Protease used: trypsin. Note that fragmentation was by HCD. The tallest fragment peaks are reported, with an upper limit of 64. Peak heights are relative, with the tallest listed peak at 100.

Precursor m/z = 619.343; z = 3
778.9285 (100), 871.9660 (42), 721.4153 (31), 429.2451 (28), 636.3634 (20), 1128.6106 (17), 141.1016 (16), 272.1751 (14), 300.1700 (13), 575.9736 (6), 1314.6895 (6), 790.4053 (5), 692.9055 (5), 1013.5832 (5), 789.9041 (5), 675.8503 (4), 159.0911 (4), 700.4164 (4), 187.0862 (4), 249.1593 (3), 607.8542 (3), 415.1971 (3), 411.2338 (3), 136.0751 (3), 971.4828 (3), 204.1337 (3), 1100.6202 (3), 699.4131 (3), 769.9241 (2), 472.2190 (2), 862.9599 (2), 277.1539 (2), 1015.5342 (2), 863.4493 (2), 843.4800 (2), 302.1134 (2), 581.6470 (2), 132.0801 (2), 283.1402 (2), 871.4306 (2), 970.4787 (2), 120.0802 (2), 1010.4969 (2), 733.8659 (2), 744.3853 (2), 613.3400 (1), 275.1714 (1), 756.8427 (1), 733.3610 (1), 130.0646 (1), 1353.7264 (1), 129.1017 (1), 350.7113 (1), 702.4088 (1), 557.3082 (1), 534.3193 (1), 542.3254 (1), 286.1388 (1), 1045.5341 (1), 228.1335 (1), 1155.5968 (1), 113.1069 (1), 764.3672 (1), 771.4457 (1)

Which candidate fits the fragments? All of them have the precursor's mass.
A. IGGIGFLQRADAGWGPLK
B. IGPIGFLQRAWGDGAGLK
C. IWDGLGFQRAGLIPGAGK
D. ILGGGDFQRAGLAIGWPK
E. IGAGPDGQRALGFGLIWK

Answer: C
How many b and y ions match? 4 for A, 1 for B, 15 for C, 2 for D and 1 for E.

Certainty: very high, 99%
Ion assignments: {"immonium F": 120.0802, "y1-H2O": 129.1017, "immonium W": 159.0911, "y2": 204.1337, "internal-GLG": 228.1335, "a2": 272.1751, "y3": 275.1714, "internal-PGAG": 283.1402, "internal-DGL": 286.1388, "b2": 300.1700, "internal-WD": 302.1134, "b3": 415.1971, "y5": 429.2451, "b4": 472.2190, "y11 2+": 534.3193, "y6": 542.3254, "y17 3+": 581.6470, "y12 2+": 607.8542, "parent-H2O 3+": 613.3400, "y13 2+": 636.3634, "y14 2+": 692.9055, "y15 2+": 721.4153, "y16-H2O 2+": 769.9241, "y16 2+": 778.9285, "y17-H2O 2+": 862.9599, "y17-NH3 2+": 863.4493, "y17 2+": 871.9660, "b12": 1314.6895}